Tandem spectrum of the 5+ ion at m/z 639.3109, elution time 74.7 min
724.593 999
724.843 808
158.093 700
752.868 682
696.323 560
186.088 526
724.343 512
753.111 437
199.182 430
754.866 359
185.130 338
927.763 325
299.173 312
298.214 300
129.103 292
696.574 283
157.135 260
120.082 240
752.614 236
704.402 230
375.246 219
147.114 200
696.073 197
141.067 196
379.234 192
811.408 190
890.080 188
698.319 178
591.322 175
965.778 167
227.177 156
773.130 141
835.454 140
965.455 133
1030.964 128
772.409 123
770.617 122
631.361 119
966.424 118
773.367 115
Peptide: NAIINC[Carbamidomethyl]LDEDRQREEEEDKMLEAMIK - 90%
PTMs: carbamidomethylation on C6
Formula: C130H218N38O49S3
Error: +8.9 ppm
Explained intensity: 39%
Bond coverage: 7 of 25
Protein match: MICAL-like protein 1 (MICALL1, Q8N3F8)
Protein's organism: Homo sapiens
Measured neutral mass: 3191.518 Da
Residues the ladder does not order: N1-A2, N5-K19, E22-I25
Ions assigned:
m/z 129.10: y1-18
m/z 147.11: y1
m/z 158.09: a2
m/z 186.09: b2
m/z 298.21: internal-AII
m/z 299.17: b3
m/z 591.32: y5
m/z 704.40: y6
m/z 724.34: y12-18^2+
m/z 724.84: y12-17^2+
m/z 835.45: y7
m/z 927.76: y22^3+
m/z 965.46: y23^3+

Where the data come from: Source organism: Homo sapiens. Conditions of this sample: extract: whole proteome; method: triplex SILAC (light/medium/heavy), basic reversed-phase fractionation, Q Exactive; silac mix: light DMSO, medium lenalidomide 1 uM, heavy lenalidomide 10 uM; fraction: 20. Proteolysis: trypsin. The spectra were recorded with HCD fragmentation.